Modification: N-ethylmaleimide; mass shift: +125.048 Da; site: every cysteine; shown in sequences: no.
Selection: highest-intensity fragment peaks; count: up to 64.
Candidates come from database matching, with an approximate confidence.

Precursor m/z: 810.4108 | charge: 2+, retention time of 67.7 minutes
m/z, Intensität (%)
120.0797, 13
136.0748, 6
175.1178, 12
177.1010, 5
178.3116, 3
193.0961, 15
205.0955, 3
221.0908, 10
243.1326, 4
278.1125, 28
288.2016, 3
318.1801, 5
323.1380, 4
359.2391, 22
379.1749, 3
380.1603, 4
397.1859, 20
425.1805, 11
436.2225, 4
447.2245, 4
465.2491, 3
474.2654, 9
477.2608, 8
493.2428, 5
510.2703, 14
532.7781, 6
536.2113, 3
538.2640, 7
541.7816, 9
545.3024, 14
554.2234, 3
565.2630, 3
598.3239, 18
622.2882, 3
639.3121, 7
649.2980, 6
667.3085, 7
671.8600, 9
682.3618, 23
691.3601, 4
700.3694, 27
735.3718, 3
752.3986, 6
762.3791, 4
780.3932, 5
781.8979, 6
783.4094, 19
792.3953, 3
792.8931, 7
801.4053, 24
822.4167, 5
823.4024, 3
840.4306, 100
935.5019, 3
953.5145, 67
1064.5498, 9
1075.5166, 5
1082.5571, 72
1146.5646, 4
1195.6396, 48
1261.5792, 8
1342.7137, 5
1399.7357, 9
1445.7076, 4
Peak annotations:
- y1 +R, 175.1178
- y2 +L, 288.2016
- y3 +A, 359.2391
- y4 +D, 474.2654
- y5 +A, 545.3024
- y6 +H, 682.3618
- y7 +T, 783.4094
- y8 +G, 840.4306
- y9 +L, 953.5145
- y9++, 477.2608
- y10 +E, 1082.5571
- y10++, 541.7816
- y11 +L, 1195.6396
- y11++, 598.3239
- y12 +F, 1342.7137
- y12++, 671.8600
- y13 +G, 1399.7357
- y13++, 700.3694
- y14++ +Y, 781.8979
- b2 +GY, 221.0908
- b3 +G, 278.1125
- b4 +F, 425.1805
- b5 +L, 538.2640
- b6 +E, 667.3085
- b7 +L, 780.3932
- b10 +GTH, 1075.5166
- b11 +A, 1146.5646
- b12 +D, 1261.5792
- b14 +AL, 1445.7076
- y8-H2O, 822.4167
- y8-NH3, 823.4024
- y9-H2O, 935.5019
- y10-H2O, 1064.5498
- y10-H2O++, 532.7781
- y13-H2O++, 691.3601
- b6-H2O, 649.2980
- b7-H2O, 762.3791
- b12-H2O++, 622.2882
- a2, 193.0961
- a4, 397.1859
- a5, 510.2703
- a6, 639.3121
- a7, 752.3986
- precursor-H2O++, 801.4053
- internal GF-CO, 177.1010
- internal GF, 205.0955
- internal LE, 243.1326
- internal GFL, 318.1801
- internal GFLE, 447.2245
- F immonium, 120.0797
- Y immonium, 136.0748
ID: GYGFLELGTHADALR (confident, 99%)
Formula: C73H110N20O22 | Theoretical neutral mass: 1618.8104 Da | Error: -2.0 ppm | Matched intensity: 94% | Neutral mass: 1618.807 Da | Order taken from the database: none

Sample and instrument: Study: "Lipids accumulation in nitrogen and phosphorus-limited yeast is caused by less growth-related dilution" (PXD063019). Species in the dataset: Yarrowia lipolytica and Rhodotorula toruloides. The sample: strain: IFO0880; material: cells; method: label-free data-dependent acquisition, Orbitrap Fusion Lumos. The sample was digested using trypsin. Dissociation method: HCD.